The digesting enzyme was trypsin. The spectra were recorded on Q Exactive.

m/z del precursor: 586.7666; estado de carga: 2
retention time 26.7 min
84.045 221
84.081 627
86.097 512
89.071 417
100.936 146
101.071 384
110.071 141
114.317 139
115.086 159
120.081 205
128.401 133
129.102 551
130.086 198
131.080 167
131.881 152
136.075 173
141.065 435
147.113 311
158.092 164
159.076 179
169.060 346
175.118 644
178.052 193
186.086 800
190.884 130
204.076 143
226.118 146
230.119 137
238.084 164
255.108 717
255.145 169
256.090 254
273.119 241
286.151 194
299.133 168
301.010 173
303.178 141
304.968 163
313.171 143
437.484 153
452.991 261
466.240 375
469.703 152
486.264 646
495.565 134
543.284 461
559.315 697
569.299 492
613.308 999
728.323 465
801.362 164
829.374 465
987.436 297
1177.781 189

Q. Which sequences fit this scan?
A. ANSATN[+0.9840]FYQR [secure, 99%]

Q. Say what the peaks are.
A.
84.045 → immonium Q-NH3
101.071 → immonium Q
120.081 → immonium F
136.075 → immonium Y
158.092 → a2
169.060 → b2-NH3
175.118 → y1
186.086 → b2
255.108 → b3-H2O
256.090 → b3-NH3
273.119 → b3
286.151 → y2-NH3
303.178 → y2
466.240 → y3
613.308 → y4
728.323 → y5
829.374 → y6
987.436 → y8